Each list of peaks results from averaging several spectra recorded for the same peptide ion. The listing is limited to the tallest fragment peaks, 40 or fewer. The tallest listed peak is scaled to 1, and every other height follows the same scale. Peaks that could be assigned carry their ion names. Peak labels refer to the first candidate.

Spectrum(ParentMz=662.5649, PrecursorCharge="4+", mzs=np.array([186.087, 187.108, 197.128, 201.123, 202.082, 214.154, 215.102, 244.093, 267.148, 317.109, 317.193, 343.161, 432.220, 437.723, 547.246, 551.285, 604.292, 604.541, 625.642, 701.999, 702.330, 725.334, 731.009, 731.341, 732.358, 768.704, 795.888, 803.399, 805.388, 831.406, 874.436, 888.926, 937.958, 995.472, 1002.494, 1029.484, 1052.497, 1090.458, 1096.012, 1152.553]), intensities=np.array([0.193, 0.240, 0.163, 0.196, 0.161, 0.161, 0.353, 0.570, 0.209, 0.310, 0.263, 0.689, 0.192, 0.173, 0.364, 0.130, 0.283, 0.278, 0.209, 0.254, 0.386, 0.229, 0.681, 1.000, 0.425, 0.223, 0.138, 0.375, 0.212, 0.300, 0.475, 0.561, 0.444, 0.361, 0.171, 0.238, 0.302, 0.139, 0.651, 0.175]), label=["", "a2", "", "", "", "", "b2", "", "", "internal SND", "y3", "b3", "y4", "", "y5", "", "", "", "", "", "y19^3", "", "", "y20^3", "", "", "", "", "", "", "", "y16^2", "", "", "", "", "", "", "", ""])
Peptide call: VDQLSNDVNAMRSDVQAAK[+58.0055]DDAAR
P(correct): 90%
Modified residues: carboxymethylation on K19 | Formula: C105H175N35O43S | Monoisotopic mass: 2646.2304 Da | Cleavages seen: 8 of 23 | Taxon: Escherichia coli | Order taken from the database: V1-D2, N6-V8, N9-K19, A22-R24

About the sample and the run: The sample originates from Escherichia coli. The fragmentation method was HCD.